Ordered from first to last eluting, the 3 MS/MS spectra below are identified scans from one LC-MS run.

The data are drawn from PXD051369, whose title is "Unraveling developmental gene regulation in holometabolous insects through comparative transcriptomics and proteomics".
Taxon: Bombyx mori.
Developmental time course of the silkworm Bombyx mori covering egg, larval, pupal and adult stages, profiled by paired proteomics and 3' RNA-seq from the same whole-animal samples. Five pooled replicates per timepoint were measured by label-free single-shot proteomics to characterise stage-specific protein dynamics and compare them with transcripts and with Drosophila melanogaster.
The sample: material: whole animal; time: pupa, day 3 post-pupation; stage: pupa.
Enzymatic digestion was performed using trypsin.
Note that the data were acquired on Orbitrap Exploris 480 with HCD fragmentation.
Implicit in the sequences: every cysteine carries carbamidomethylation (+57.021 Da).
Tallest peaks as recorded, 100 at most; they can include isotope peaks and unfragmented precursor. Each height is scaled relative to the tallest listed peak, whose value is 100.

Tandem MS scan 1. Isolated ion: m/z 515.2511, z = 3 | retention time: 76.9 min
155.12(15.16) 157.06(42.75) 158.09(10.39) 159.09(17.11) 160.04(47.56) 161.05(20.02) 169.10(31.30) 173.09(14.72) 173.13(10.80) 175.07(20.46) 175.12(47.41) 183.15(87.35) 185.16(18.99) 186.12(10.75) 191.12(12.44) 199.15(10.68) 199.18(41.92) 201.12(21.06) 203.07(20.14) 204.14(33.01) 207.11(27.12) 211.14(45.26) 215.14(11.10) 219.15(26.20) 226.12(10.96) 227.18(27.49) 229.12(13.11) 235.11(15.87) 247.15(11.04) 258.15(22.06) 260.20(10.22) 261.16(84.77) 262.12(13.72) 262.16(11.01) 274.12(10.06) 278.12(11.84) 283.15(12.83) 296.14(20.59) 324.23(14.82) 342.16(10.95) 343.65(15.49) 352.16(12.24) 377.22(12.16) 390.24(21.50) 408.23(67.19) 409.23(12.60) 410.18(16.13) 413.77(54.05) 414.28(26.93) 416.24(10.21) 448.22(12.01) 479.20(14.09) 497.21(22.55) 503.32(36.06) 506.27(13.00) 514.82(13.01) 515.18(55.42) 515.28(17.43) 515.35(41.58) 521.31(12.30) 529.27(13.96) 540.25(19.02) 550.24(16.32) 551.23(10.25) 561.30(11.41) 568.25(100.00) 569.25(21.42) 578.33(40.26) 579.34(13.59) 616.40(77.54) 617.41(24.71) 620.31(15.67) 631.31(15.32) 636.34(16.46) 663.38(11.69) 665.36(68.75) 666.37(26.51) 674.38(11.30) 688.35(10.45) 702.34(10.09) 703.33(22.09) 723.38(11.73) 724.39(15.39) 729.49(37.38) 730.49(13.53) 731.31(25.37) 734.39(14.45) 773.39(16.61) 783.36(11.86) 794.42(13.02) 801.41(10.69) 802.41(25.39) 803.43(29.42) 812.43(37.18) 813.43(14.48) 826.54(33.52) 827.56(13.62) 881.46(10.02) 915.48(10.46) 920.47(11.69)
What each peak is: 204.14 (y2 +GK), 261.16 (y3 +G), 408.23 (y4 +F), 521.31 (y5 +L), 578.33 (y6 +G), 665.36 (y7 +S), 812.43 (y8 +F), 296.14 (b3 +SAH), 497.21 (b5 +SN), 568.25 (b6 +A), 731.31 (b7 +Y), 186.12 (y2-H2O), 561.30 (y6-NH3), 794.42 (y8-H2O), 278.12 (b3-H2O), 479.20 (b5-H2O), 550.24 (b6-H2O), 551.23 (b6-NH3), 540.25 (a6), 258.15 (internal-SGL), 262.12 (internal-FGG), 410.18 (internal-AHSN), 262.16 (y3 iso1), 409.23 (y4 iso1), 569.25 (b6 iso1), 579.34 (y6 iso1), 666.37 (y7 iso1), 813.43 (y8 iso1)
Proposed sequence: SAHSNAYFSGLFGGK selected as M+1 [secure]
Mods: none | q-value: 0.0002 | Source protein: CAAX prenyl protease (101739205, A0A8R2AMI0) | Location: 250-264 | Residues whose order the peaks leave open: S1-H3, S4-N5, G14-K15

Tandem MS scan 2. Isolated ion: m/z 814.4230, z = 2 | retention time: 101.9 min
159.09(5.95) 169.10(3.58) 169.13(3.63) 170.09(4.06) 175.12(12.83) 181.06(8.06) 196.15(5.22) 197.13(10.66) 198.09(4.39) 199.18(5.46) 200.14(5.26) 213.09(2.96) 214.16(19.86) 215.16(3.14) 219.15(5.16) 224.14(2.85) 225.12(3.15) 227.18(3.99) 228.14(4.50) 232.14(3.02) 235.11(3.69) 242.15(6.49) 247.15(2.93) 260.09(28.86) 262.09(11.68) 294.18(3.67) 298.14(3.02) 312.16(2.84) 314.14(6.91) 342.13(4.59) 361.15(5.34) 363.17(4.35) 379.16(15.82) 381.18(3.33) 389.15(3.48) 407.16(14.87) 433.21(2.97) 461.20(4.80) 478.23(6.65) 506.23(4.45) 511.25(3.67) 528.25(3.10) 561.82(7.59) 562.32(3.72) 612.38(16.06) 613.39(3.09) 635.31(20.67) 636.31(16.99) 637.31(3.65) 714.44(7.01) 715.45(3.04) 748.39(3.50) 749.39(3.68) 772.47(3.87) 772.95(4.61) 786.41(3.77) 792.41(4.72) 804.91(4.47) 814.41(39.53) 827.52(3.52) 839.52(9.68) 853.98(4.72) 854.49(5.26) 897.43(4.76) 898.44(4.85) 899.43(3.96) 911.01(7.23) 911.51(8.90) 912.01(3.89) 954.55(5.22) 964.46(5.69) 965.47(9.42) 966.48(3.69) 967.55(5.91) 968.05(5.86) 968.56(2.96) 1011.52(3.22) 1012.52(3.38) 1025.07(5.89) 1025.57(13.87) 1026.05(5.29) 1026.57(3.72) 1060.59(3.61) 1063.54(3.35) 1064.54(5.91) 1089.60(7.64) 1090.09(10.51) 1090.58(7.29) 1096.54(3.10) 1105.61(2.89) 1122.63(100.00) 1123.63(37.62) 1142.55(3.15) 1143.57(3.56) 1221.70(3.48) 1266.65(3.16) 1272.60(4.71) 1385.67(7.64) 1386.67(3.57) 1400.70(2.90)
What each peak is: 175.12 (y1 +R), 232.14 (y2 +G), 612.38 (y6), 839.52 (y8 +NL), 954.55 (y9 +N[Deamidated]), 1025.57 (y10 +A), 1122.63 (y11 +P), 561.82 (y11^2), 1221.70 (y12 +V), 260.09 (b3 +SGD), 407.16 (b4 +F), 506.23 (b5 +V), 1105.61 (y11-NH3), 389.15 (b4-H2O), 379.16 (a4), 478.23 (a5), 228.14 (internal-GLG), 511.25 (internal-PAN[Deamidated]NL), 562.32 (y11^2 iso1), 613.39 (y6 iso1), 1026.57 (y10 iso1), 1123.63 (y11 iso1)
Proposed sequence: SGDFVPAN[Deamidated]NLPLGLGR [probable]
Mods: deamidation on N8 | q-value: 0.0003 | Residues whose order the peaks leave open: S1-D3, N9-L10, P11-L14

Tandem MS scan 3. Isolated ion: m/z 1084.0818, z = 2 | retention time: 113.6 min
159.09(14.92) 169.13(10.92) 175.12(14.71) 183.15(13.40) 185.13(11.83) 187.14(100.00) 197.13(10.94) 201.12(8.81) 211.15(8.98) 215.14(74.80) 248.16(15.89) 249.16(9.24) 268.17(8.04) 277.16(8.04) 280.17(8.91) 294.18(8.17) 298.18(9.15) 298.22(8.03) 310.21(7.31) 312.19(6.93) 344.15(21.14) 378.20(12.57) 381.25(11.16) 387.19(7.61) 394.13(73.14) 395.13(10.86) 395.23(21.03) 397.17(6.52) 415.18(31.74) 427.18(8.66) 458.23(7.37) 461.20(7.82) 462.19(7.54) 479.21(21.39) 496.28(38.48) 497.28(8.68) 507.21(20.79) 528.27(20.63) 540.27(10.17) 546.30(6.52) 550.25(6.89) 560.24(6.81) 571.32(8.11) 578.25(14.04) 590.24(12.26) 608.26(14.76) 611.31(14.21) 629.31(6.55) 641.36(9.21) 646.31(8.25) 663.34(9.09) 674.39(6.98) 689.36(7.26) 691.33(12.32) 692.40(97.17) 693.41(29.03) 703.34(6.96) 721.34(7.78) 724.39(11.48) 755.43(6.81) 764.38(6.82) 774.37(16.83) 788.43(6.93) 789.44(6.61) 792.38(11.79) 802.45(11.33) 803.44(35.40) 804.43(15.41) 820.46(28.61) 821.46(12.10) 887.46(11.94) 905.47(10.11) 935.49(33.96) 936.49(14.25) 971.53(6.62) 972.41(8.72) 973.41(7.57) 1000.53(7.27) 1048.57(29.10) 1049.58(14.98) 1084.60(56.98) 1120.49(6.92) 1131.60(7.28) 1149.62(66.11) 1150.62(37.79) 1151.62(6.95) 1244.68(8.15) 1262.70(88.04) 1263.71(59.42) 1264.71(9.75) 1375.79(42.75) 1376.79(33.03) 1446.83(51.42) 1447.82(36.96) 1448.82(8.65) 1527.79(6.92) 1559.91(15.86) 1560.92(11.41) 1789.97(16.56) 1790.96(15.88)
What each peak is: 248.16 (y2 +TK), 395.23 (y3 +F), 496.28 (y4 +T), 692.40 (y6 +PV), 820.46 (y7 +Q), 935.49 (y8 +D), 1048.57 (y9 +L), 1149.62 (y10 +T), 1262.70 (y11 +L), 1375.79 (y12 +I), 1446.83 (y13 +A), 1559.91 (y14 +I), 1789.97 (y16 +N[Deamidated]D), 215.14 (b2 +TL), 378.20 (b3 +Y), 608.26 (b5 +N[Deamidated]D), 721.34 (b6 +I), 792.38 (b7 +A), 905.47 (b8 +I), 674.39 (y6-H2O), 802.45 (y7-H2O), 803.44 (y7-NH3), 197.13 (b2-H2O), 590.24 (b5-H2O), 703.34 (b6-H2O), 774.37 (b7-H2O), 887.46 (b8-H2O), 187.14 (a2), 764.38 (a7), 185.13 (internal-IA), 201.12 (internal-VT), 249.16 (internal-LY-CO), 277.16 (internal-LY), 280.17 (internal-PVT-H2O), 298.18 (internal-PVT), 298.22 (internal-IAI), 344.15 (internal-N[Deamidated]DI), 394.13 (internal-YN[Deamidated]D), 415.18 (internal-N[Deamidated]DIA), 507.21 (internal-LYN[Deamidated]D), 395.13 (internal-YN[Deamidated]D iso1), 497.28 (y4 iso1), 693.41 (y6 iso1), 821.46 (y7 iso1), 936.49 (y8 iso1), 1049.58 (y9 iso1), 1150.62 (y10 iso1), 1151.62 (y10 iso2), 1263.71 (y11 iso1), 1264.71 (y11 iso2), 1376.79 (y12 iso1), 1447.82 (y13 iso1), 1448.82 (y13 iso2), 1560.92 (y14 iso1), 1790.96 (y16 iso1)
Proposed sequence: TLYN[Deamidated]DIAILTLDQPVTFTK [secure]
Mods: deamidation on N4 | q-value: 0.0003 | Source protein: Phenoloxidase-activating factor 2 (A0A8R2HRU0) | Location: 380-398 | Residues whose order the peaks leave open: T1-L2, N4-D5, P14-V15, T18-K19